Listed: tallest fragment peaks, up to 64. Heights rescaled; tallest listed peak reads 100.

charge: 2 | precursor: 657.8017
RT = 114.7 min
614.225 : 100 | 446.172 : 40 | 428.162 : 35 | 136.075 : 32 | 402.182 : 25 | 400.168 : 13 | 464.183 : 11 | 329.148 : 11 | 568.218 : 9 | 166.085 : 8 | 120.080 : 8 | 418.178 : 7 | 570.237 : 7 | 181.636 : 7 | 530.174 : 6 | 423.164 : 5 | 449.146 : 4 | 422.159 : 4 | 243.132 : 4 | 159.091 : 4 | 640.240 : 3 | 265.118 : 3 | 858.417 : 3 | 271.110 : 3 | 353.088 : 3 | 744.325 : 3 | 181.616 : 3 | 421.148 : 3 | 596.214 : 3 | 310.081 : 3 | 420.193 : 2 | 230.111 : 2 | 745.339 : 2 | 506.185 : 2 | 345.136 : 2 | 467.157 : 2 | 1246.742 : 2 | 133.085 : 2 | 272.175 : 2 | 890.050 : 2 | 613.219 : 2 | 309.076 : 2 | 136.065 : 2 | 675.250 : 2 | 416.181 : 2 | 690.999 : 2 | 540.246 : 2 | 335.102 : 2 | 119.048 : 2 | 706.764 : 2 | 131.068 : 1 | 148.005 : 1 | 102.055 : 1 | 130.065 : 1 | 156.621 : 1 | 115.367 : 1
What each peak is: 136.075 is imm. Y, 329.148 is y2, 166.085 is y1, 120.080 is imm. F, 159.091 is imm. W, 744.325 is b7, 230.111 is b2, 345.136 is b3, 416.181 is b4, 540.246 is b6-H2O, 102.055 is imm. E
Suggested sequence: TQDAAAWLEYF - likely

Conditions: The sample was obtained from Arabidopsis thaliana. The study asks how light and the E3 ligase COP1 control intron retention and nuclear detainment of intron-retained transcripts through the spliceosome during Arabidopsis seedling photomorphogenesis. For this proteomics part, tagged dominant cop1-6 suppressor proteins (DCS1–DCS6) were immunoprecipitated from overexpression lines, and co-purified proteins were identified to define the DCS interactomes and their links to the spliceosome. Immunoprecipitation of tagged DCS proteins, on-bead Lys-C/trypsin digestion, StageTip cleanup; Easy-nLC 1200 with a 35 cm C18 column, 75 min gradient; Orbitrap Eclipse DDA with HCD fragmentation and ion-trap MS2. Experimental condition: genotype: DCS2 overexpression (YFP tag); treatment: immunoprecipitation bait DCS2 (YFP tag). Cleavage enzyme: trypsin. Method used for fragmentation: HCD.